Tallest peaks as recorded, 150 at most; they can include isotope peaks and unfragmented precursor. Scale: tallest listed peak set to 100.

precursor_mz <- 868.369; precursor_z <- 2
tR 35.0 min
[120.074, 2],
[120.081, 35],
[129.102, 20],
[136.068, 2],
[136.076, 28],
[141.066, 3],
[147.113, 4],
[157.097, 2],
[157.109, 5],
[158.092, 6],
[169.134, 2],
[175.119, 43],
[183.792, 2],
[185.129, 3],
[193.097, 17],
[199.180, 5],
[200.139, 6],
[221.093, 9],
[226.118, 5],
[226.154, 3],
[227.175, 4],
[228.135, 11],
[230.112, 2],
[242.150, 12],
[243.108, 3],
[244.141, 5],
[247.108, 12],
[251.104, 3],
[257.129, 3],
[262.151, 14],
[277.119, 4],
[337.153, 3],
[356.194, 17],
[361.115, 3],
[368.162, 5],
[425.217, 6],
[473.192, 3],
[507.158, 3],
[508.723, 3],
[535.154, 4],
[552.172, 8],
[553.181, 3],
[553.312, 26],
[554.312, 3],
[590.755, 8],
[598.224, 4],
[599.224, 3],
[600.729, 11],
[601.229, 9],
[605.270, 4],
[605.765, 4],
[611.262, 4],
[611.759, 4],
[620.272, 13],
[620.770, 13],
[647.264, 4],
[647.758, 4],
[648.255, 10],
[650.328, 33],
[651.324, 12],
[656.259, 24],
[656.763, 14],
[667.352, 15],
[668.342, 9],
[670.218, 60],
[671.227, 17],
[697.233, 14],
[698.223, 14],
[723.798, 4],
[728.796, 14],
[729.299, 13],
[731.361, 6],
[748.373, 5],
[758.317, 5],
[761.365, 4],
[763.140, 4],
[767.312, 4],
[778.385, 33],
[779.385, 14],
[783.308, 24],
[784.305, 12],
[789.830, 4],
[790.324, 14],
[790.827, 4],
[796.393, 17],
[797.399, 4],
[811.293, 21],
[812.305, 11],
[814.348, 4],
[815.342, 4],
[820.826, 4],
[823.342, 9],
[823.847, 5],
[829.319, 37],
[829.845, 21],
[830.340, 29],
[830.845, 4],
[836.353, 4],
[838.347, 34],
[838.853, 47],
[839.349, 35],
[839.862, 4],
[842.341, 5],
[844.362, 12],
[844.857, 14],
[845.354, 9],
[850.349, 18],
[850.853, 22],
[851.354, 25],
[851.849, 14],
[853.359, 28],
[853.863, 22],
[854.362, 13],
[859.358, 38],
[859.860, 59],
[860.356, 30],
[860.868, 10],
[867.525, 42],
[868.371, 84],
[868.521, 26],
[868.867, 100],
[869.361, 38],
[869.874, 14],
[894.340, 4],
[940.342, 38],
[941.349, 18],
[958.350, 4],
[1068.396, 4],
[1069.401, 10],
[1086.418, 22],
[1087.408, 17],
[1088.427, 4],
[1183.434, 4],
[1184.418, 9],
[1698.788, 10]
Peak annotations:
- y1 +R, 175.12
- y2 +S, 262.15
- y3 +Y, 425.22
- y4 +K, 553.31
- y5 +N, 667.35
- y6 +E, 796.39
- y11^2, 758.32
- b2 +GY, 221.09
- b3 +F, 368.16
- b4 +E[Cation:Ca], 535.15
- b5 +Y, 698.22
- b6 +I, 811.29
- b7 +E, 940.34
- b8 +E, 1069.40
- b9 +N, 1183.43
- b10^2 +K, 656.26
- y1-18, 157.11
- y1-17, 158.09
- y2-18, 244.14
- y5-17, 650.33
- y6-18, 778.39
- b10-18^2, 647.26
- b10-17^2, 647.76
- b11-18^2, 728.80
- a2, 193.10
- a4, 507.16
- a5, 670.22
- a6, 783.31
- parent-18^2, 859.36
- parent-17^2, 859.86
- parent^2, 868.37
- internal YS, 251.10
- imm F, 120.08
- imm Y, 136.08
- y4 13C, 554.31
- b10^2 13C, 656.76
- a5 13C, 671.23
- b11-18^2 13C, 729.30
- y6-18 13C, 779.39
- a6 13C, 784.31
- y6 13C, 797.40
- parent-17^2 13C, 860.36
- parent^2 13C, 868.87
- parent^2 13C2, 869.36
- b7 13C, 941.35
Ranked matches: {"GYFEYIEENKYSR and a calcium ion in place of two protons (+37.947 Da), position not fixed by the fragments": 0.90}

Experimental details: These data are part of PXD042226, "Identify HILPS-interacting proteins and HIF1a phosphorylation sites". The sample was taken from Homo sapiens. Recorded for this sample: material: in vitro kinase reaction (recombinant GST-HIF1a); treatment: kinase: PLK1 K82R (kinase-dead control). The peptides come from proteins digested with trypsin. Fragmentation was carried out by HCD, with Q Exactive as the instrument.